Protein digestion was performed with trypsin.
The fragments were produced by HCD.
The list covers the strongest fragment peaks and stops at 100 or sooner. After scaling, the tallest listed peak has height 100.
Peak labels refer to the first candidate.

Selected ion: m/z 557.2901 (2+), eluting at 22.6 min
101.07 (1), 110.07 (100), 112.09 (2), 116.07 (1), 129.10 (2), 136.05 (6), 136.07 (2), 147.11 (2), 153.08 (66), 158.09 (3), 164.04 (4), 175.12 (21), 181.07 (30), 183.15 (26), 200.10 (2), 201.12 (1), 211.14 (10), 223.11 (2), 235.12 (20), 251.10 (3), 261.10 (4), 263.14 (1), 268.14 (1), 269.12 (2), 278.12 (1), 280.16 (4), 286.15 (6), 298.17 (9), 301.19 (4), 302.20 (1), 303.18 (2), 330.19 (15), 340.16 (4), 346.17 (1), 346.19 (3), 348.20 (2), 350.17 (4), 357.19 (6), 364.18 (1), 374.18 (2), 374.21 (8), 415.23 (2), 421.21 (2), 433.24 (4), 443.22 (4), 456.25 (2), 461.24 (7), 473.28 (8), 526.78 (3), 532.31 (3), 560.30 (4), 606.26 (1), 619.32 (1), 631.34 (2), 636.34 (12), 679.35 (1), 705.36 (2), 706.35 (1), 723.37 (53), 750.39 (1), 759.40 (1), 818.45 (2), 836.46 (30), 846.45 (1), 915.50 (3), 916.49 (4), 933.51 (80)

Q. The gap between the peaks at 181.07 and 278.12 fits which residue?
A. Delta = 97.05; match: proline (P) (residue mass 97.05).

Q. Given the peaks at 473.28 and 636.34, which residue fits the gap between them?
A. The match is tyrosine (Y): gap 163.06, residue mass 163.06.

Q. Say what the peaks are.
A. y1 (175.12), y2 (303.18), y3 (374.21), y4 (473.28), y5 (636.34), y6 (723.37), y7 (836.46), y8 (933.51), b1 (181.07), b2 (278.12), y1-NH3 (158.09), y2-NH3 (286.15), y3-NH3 (357.19), y4-NH3 (456.25), y5-NH3 (619.32), y6-H2O (705.36), y6-NH3 (706.35), y7-H2O (818.45), y8-H2O (915.50), y8-NH3 (916.49), a1 (153.08), PL-CO internal (183.15), AQ internal (200.10), LS internal (201.12), PL internal (211.14), SY-CO internal (223.11), SY internal (251.10), YV internal (263.14), PLS-H2O internal (280.16), PLS internal (298.17), SYV internal (350.17), LSY internal (364.18), SYVA internal (421.21), PLSY internal (461.24), PLSYV internal (560.30), PLSYVA internal (631.34), Q immonium (101.07), H immonium (110.07), R-NH3 immonium (112.09), Y immonium (136.07)

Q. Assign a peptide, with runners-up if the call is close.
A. (+43.01)-HPLSYVAQR
ID confidence: 90%
Alternative assignments: -